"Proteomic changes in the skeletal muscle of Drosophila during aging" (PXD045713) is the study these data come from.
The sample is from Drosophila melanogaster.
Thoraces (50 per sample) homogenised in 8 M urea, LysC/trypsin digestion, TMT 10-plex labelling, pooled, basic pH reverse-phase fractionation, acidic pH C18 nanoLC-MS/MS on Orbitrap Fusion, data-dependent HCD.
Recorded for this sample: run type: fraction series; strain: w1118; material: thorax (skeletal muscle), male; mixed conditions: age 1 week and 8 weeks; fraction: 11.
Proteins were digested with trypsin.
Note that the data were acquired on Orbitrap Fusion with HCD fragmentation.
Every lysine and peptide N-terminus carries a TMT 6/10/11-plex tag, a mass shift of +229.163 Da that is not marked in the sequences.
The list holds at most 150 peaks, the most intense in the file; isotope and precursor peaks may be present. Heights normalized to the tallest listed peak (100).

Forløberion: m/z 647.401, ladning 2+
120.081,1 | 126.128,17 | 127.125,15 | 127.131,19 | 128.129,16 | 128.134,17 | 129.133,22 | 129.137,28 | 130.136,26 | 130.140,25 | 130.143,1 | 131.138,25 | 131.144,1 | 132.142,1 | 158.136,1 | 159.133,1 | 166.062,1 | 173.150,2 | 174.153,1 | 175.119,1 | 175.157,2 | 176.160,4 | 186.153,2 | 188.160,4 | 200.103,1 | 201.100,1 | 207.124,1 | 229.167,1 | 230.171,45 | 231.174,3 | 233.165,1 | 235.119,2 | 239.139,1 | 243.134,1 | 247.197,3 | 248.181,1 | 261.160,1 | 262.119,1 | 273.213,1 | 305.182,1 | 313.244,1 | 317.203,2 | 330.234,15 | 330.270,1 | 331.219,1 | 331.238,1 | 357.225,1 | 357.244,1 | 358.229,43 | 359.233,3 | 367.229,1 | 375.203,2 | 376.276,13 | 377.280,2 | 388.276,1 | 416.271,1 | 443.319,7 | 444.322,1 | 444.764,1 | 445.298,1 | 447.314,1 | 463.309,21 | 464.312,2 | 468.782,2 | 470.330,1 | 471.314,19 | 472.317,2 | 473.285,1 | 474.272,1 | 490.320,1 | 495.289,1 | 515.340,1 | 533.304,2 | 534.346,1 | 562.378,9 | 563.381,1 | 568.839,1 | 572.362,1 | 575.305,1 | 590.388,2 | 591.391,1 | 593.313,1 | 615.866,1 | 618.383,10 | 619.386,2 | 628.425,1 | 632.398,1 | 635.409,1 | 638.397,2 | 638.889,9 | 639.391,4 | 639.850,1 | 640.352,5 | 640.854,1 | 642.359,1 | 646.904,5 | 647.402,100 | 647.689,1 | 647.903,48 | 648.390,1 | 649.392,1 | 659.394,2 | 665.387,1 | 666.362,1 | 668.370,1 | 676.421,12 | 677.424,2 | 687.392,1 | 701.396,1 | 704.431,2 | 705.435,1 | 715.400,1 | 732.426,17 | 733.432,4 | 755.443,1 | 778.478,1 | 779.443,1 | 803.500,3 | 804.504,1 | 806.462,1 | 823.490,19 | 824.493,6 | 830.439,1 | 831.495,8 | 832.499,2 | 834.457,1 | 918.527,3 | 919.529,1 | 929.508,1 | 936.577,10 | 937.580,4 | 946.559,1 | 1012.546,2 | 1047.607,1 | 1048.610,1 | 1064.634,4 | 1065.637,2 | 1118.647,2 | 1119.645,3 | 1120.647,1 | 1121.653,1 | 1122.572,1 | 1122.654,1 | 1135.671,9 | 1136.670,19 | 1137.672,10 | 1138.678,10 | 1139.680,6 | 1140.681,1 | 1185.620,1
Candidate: VAAFNVSK
Confidence: 95%
PTMs: only the fixed ones | Calculated monoisotopic mass: 1292.7858 Da | Matched intensity: 73% | Bond coverage: 5 of 7 | Source protein: Rab3 GTPase-activating protein non-catalytic subunit (Rab3-GAP, Q9VKB9) | Order not shown by the fragments: V1-A3
Marked peaks: 120.081 -> immonium F, 126.128 -> tag reporter, 127.125 -> tag reporter, 127.131 -> tag reporter, 128.129 -> tag reporter, 128.134 -> tag reporter, 129.133 -> tag reporter, 129.137 -> tag reporter, 130.136 -> tag reporter, 130.140 -> tag reporter, 130.143 -> tag reporter, 131.138 -> tag reporter, 131.144 -> tag reporter, 132.142 -> tag reporter 13C, 230.171 -> intact tag, 231.174 -> intact tag 13C, 262.119 -> int(FN), 376.276 -> y1, 377.280 -> y1 13C, 443.319 -> a3, 444.322 -> a3 13C, 445.298 -> y2-H2O, 463.309 -> y2, 464.312 -> y2 13C, 471.314 -> b3, 472.317 -> b3 13C, 562.378 -> y3, 563.381 -> y3 13C, 590.388 -> a4, 591.391 -> a4 13C, 618.383 -> b4, 619.386 -> b4 13C, 638.397 -> p-H2O++, 638.889 -> p-NH3++, 639.391 -> p-NH3++ 13C, 647.402 -> p++, 647.903 -> p++ 13C, 659.394 -> y4-NH3, 676.421 -> y4, 677.424 -> y4 13C, 704.431 -> a5, 705.435 -> a5 13C, 715.400 -> b5-NH3, 732.426 -> b5, 733.432 -> b5 13C, 803.500 -> a6, 804.504 -> a6 13C, 806.462 -> y5-NH3, 823.490 -> y5, 824.493 -> y5 13C, 831.495 -> b6, 832.499 -> b6 13C, 918.527 -> b7, 919.529 -> b7 13C